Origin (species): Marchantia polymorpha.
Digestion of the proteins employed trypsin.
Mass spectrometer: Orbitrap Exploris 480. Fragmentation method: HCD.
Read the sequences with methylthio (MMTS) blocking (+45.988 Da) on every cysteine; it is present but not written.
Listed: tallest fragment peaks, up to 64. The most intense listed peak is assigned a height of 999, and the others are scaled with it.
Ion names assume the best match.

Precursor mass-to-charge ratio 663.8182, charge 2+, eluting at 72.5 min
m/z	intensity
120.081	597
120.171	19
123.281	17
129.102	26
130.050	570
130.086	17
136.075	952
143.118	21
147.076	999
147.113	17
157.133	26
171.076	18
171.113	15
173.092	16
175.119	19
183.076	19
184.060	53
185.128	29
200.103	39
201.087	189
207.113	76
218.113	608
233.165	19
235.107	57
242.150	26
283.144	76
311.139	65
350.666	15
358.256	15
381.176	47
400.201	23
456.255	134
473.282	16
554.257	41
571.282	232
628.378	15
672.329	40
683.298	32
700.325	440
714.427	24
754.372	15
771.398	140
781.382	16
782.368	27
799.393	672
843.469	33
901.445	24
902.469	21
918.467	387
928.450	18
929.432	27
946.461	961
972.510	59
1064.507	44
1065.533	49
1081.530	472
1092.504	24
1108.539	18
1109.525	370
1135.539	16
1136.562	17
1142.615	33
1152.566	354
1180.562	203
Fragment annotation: 147.076 (y1 +Q); 218.113 (y2 +A); 381.176 (y3 +Y); 456.255 (b4); 571.282 (b5 +D); 700.325 (b6 +E); 350.666 (b6^2); 799.393 (b7 +V); 400.201 (b7^2); 946.461 (b8 +F); 1109.525 (b9 +Y); 1180.562 (b10 +A); 130.050 (y1-17); 200.103 (y2-18); 201.087 (y2-17); 554.257 (b5-17); 683.298 (b6-17); 781.382 (b7-18); 782.368 (b7-17); 928.450 (b8-18); 929.432 (b8-17); 1092.504 (b9-17); 672.329 (a6); 771.398 (a7); 918.467 (a8); 1081.530 (a9); 1152.566 (a10); 157.133 (LA-28 internal); 185.128 (LA internal); 207.113 (YA-28 internal); 235.107 (YA internal); 283.144 (FY-28 internal); 311.139 (FY internal); 120.081 (imm. F); 136.075 (imm. Y)
Top candidate: RLADDEVFYAQ
Estimated confidence: 99%
Next best: none in contention
Modified residues: none; Elemental formula: C59H87N15O20; Calculated monoisotopic mass: 1325.6252 Da; Mass error: -2.5 ppm; Explained intensity: 93%; Backbone bonds with an ion: 7 of 10; Cleavage: one end was not made by the enzyme; Residues whose order the peaks leave open: R1-D4